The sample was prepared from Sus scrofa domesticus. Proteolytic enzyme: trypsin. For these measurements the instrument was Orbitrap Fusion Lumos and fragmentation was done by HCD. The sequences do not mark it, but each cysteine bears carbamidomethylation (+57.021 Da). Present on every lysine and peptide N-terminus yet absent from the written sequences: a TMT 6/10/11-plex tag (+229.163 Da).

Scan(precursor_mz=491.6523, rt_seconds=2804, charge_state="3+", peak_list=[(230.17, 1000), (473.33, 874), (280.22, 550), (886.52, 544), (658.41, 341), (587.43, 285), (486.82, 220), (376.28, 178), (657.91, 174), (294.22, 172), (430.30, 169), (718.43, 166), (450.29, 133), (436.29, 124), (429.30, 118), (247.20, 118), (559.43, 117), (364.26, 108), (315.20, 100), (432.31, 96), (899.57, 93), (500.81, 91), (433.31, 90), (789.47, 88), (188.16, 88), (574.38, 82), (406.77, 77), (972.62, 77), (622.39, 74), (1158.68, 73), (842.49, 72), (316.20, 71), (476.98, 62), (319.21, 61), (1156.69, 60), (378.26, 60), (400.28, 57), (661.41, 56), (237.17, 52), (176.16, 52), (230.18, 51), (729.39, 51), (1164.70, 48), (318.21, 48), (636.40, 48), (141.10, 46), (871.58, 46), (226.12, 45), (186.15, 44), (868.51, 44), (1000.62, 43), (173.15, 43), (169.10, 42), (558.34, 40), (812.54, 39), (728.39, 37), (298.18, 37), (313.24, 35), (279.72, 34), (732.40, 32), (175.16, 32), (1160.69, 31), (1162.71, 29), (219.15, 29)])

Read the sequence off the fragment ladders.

The precursor, m/z 491.6523 with charge state 3+, has neutral mass 1471.935 Da.

y ions in order from the C-terminus, measured from water plus a proton (19.018):
y1 376.28: +357.26 = K(+229.16)
y2 473.33: +97.05 = P
y3 574.38: +101.05 = T
y4 661.41: +87.03 = S
y5 718.43: +57.02 = G
y6 789.47: +71.04 = A
y7 886.52: +97.05 = P
What remains between the final y ion and the whole peptide (MH+)? 586.42 = K(+229.16) with the terminal +229.16

b series from the N-terminal end, starting value H+ (1.007):
b1 587.43: +586.42 = K(+229.16) with the terminal +229.16
b 812.54: +225.11 = a gap that could be P + Q
b 899.57: +87.03 = S
b 1000.62: +101.05 = T
Between the last b ion and the whole peptide (MH+ - H2O): 454.31 = a gap that could be K(+229.16) + P

Spectrum assigned to KPAGSTPK (calc. 1471.933 Da).

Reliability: 0.99
Explained peaks: internal-PAG at 226.12, intact tag at 230.17, y2^2+ at 237.17, b1^2+ at 294.22, y1 at 376.28, b3^2+ at 378.26, b4^2+ at 406.77, b5^2+ at 450.29, y2 at 473.33, b6^2+ at 500.81, a1 at 559.43, y3 at 574.38, b1 at 587.43, y4 at 661.41, y5 at 718.43, y6 at 789.47, b4 at 812.54, y7-H2O at 868.51, a5 at 871.58, y7 at 886.52, b5 at 899.57, a6 at 972.62, b6 at 1000.62